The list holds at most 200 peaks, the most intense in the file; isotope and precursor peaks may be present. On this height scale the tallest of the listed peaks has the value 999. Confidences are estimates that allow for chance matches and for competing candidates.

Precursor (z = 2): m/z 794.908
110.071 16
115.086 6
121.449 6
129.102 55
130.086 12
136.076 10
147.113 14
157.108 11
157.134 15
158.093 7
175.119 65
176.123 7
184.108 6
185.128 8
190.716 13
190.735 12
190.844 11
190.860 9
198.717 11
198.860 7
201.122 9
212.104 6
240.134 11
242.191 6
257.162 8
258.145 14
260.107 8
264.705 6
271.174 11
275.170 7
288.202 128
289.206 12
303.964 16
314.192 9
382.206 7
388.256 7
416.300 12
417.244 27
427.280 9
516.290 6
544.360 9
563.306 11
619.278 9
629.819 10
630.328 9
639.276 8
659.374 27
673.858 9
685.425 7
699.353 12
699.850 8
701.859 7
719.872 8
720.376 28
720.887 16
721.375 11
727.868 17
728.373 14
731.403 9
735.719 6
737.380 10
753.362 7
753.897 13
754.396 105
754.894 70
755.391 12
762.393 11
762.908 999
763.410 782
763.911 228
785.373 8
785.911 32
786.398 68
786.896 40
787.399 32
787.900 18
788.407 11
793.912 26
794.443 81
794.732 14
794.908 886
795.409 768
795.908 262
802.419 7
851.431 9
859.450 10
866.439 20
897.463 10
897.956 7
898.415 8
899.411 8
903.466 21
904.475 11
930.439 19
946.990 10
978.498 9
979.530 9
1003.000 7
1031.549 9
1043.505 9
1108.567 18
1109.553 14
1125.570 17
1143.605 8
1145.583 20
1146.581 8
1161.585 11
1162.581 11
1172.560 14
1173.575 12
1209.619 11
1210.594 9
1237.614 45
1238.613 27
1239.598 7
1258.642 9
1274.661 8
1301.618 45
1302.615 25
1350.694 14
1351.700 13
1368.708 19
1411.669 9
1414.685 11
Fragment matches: 175.119: y1, 288.202: y2, 417.244: y3, 659.374: y5, 859.450: y7, 930.439: b8, 1172.560: b10, 1301.618: b11, 1414.685: b12, 157.108: y1-H2O, 158.093: y1-NH3, 271.174: y2-NH3, 1368.708: y12-CH4SO, 979.530: b9-CH4SO, 1108.567: b10-CH4SO, 1237.614: b11-CH4SO, 1350.694: b12-CH4SO, 699.353: b12-NH3 2+, 314.192: a3, 762.908: p-CH4SO 2+, 785.911: p-H2O 2+, 786.398: p-NH3 2+, 794.908: p 2+, 176.123: y1 isotope, 289.206: y2 isotope, 699.850: b12-NH3 2+ isotope, 763.410: p-CH4SO 2+ isotope, 763.911: p-CH4SO 2+ 2nd isotope, 786.896: p-NH3 2+ isotope, 787.399: p-NH3 2+ 2nd isotope, 787.900: p-NH3 2+ 3rd isotope, 795.409: p 2+ isotope, 795.908: p 2+ 2nd isotope, 1238.613: b11-CH4SO isotope, 1302.615: b11 isotope, 1351.700: b12-CH4SO isotope
Suggested sequence: RANLM[+15.9949]QAEIEELR (prob. 0.90)
Modified residues: oxidation on M5
Formula: C65H113N21O23S
Monoisotopic mass: 1587.8039 Da
Share of listed intensity explained: 80%
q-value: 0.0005
Taxon: Mus musculus
Order taken from the database: R1-Q6, A7-E8, I9-E10

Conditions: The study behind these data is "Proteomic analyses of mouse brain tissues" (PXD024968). Material from Mus musculus was analysed. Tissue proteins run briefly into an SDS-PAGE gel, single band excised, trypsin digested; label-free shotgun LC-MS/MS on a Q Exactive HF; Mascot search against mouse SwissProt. Protease for the digest: trypsin. Instrument and fragmentation method: Q Exactive HF, HCD.